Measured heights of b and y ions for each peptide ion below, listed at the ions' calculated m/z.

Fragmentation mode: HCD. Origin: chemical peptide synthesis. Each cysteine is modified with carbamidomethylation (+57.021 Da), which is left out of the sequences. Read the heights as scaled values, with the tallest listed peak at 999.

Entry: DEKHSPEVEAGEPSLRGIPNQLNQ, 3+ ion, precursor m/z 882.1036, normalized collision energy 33
(147.076,999) y(1)
(245.077,56) b(2)
(261.119,859) y(2)
(373.172,43) b(3)
(374.203,84) y(3)
(412.183,44) b(7)(2+)
(461.717,112) b(8)(2+)
(510.231,200) b(4)
(526.238,155) b(9)(2+)
(561.757,152) b(10)(2+)
(590.267,117) b(11)(2+)
(597.263,786) b(5)
(654.789,201) b(12)(2+)
(713.358,373) y(6)
(823.358,129) b(7)
(909.935,123) b(17)(2+)
(922.427,121) b(8)
(966.477,654) b(18)(2+)
(1051.469,89) b(9)
(1072.024,250) b(20)(2+)
(1136.054,287) b(21)(2+)
(1136.569,276) y(21)(2+)
(1192.596,144) b(22)(2+)
(1336.733,165) y(12)

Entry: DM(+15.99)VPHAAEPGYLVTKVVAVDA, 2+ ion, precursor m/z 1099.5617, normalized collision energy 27
(263.070,239) b(2)
(362.138,122) b(3)
(375.187,48) y(4)
(596.250,135) b(5)
(649.298,142) b(12)(2+)
(667.287,230) b(6)
(698.832,132) b(13)(2+)
(738.324,190) b(7)
(749.356,141) b(14)(2+)
(802.467,102) y(8)
(813.403,112) b(15)(2+)
(862.937,800) b(16)(2+)
(867.367,736) b(8)
(912.472,999) b(17)(2+)
(918.996,675) y(18)(2+)
(947.990,527) b(18)(2+)
(997.524,758) b(19)(2+)
(1042.048,157) y(20)(2+)
(1055.038,769) b(20)(2+)
(1184.504,134) b(11)
(1297.588,178) b(12)
(1331.757,209) y(13)
(1396.657,170) b(13)

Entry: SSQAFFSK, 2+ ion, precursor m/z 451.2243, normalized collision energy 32
(147.113,264) y(1)
(175.071,402) b(2)
(234.145,773) y(2)
(264.644,60) y(4)(2+)
(303.130,78) b(3)
(364.192,14) y(6)(2+)
(374.167,72) b(4)
(381.213,652) y(3)
(407.708,19) y(7)(2+)
(521.235,12) b(5)
(528.282,507) y(4)
(599.319,999) y(5)
(727.377,388) y(6)
(814.409,114) y(7)

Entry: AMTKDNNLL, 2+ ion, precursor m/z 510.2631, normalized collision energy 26
(132.102,191) y(1)
(203.085,129) b(2)
(245.186,72) y(2)
(304.133,23) b(3)
(388.174,198) b(7)(2+)
(432.228,6) b(4)
(444.716,56) b(8)(2+)
(474.745,15) y(8)(2+)
(547.254,16) b(5)
(661.297,56) b(6)
(716.394,36) y(6)
(775.340,999) b(7)
(817.441,334) y(7)
(888.424,181) b(8)
(948.482,10) y(8)

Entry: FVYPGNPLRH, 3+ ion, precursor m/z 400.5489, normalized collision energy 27
(156.077,99) y(1)
(247.144,199) b(2)
(261.661,116) y(4)(2+)
(312.178,34) y(2)
(318.682,33) y(5)(2+)
(347.193,27) y(6)(2+)
(395.720,999) y(7)(2+)
(410.207,29) b(3)
(425.262,42) y(3)
(477.251,436) y(8)(2+)
(522.315,374) y(4)
(526.785,9) y(9)(2+)
(564.282,15) b(5)
(636.358,100) y(5)
(678.325,6) b(6)
(693.379,276) y(6)
(790.432,153) y(7)

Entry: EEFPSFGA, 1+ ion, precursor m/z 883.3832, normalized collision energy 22
(259.092,19) b(2)
(294.145,27) y(3)
(406.161,45) b(3)
(478.230,999) y(5)
(503.214,17) b(4)
(590.246,56) b(5)
(625.298,245) y(6)
(737.314,210) b(6)
(794.336,63) b(7)

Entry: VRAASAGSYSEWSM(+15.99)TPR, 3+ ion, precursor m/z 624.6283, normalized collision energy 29
(175.119,51) y(1)
(256.177,16) b(2)
(260.631,9) y(4)(2+)
(272.172,267) y(2)
(278.664,8) b(6)(2+)
(304.147,39) y(5)(2+)
(307.174,13) b(7)(2+)
(350.690,52) b(8)(2+)
(373.219,223) y(3)
(397.187,195) y(6)(2+)
(398.251,37) b(4)
(432.222,35) b(9)(2+)
(461.708,9) y(7)(2+)
(475.738,114) b(10)(2+)
(485.283,46) b(5)
(505.224,19) y(8)(2+)
(520.255,261) y(4)
(540.259,35) b(11)(2+)
(556.320,115) b(6)
(586.756,14) y(9)(2+)
(607.287,999) y(5)
(613.342,230) b(7)
(633.299,70) b(12)(2+)
(676.815,30) b(13)(2+)
(700.374,724) b(8)
(750.333,9) b(14)(2+)
(793.366,972) y(6)
(800.857,11) b(15)(2+)
(863.437,432) b(9)
(886.905,47) y(16)(2+)
(922.409,311) y(7)
(950.469,147) b(10)
(1009.441,334) y(8)
(1079.512,620) b(11)
(1172.504,23) y(9)
(1265.591,36) b(12)
(1352.623,17) b(13)

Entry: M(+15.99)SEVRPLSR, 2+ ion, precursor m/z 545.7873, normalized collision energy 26
(175.119,335) y(1)
(235.075,85) b(2)
(364.117,102) b(3)
(364.232,999) y(6)(2+)
(472.288,423) y(4)
(619.287,212) b(5)
(916.456,259) b(8)

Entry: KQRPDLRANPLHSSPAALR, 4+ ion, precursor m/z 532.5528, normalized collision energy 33
(175.119,481) y(1)
(257.161,16) b(2)
(264.169,305) y(5)(2+)
(288.203,60) y(2)
(307.685,32) y(6)(2+)
(359.240,60) y(3)
(360.540,64) b(9)(3+)
(392.891,138) b(10)(3+)
(413.262,55) b(3)
(419.730,189) y(8)(2+)
(430.277,146) y(4)
(430.586,35) b(11)(3+)
(447.767,25) b(7)(2+)
(476.272,204) y(9)(2+)
(476.272,204) b(12)(3+)
(501.623,600) y(14)(3+)
(505.283,178) b(13)(3+)
(510.315,32) b(4)
(524.799,46) y(10)(2+)
(527.330,818) y(5)
(534.294,110) b(14)(3+)
(540.307,385) b(9)(2+)
(572.316,24) y(16)(3+)
(588.833,86) b(10)(2+)
(590.324,68) b(16)(3+)
(614.362,324) y(6)
(624.350,90) y(17)(3+)
(625.342,966) b(5)
(645.375,999) b(11)(2+)
(701.394,551) y(7)
(713.905,129) b(12)(2+)
(838.453,165) y(8)